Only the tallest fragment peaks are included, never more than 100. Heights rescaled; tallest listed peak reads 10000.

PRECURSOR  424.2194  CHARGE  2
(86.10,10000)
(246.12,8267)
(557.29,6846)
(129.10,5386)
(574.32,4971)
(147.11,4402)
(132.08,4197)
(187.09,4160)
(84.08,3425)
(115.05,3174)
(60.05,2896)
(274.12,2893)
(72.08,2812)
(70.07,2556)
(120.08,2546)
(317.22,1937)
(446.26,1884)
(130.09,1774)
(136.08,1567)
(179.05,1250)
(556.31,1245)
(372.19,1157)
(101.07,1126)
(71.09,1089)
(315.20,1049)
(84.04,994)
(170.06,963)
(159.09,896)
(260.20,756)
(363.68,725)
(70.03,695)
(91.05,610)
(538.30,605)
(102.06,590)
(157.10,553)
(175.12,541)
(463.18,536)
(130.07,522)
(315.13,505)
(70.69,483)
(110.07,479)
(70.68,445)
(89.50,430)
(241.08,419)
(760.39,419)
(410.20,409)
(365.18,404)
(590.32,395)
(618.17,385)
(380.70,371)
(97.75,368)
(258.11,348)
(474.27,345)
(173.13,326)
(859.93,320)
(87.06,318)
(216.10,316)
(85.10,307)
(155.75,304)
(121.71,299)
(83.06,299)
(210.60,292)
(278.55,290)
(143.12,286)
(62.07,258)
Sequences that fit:
1. SWQEGLK | 99%
Modifications: none | Monoisotopic mass: 846.4236 Da | Error: +0.8 ppm | Bond coverage: 6 of 6 | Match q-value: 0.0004 | Measured neutral mass: 846.424 Da
Annotation: 86.10 is immonium L/I, 246.12 is a2, 557.29 is y5-NH3, 129.10 is y1-H2O, 574.32 is y5, 147.11 is y1, 84.08 is immonium K-NH3, 60.05 is a1, 274.12 is b2, 317.22 is y3, 446.26 is y4, 130.09 is y1-NH3, 556.31 is y5-H2O, 372.19 is y6-NH3++, 101.07 is immonium Q, 84.04 is immonium E-H2O, 159.09 is immonium W, 260.20 is y2, 102.06 is immonium E, 315.13 is internal QEG, 760.39 is y6, 380.70 is y6++, 258.11 is internal QE

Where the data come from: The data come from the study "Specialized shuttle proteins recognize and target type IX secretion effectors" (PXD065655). This one is from Flavobacterium johnsoniae. Recorded for this sample: strain: CJ1827 (streptomycin-resistant derivative of ATCC 17061); material: cell lysate; medium: Casitone Yeast Extract (CYE); extract: anti-GFP co-immunoprecipitation after DSSO cross-linking. The digest was prepared with trypsin. These spectra were measured on Q Exactive Plus. Multiply charged fragments may be listed at their singly charged m/z, since the data were charge-deconvoluted.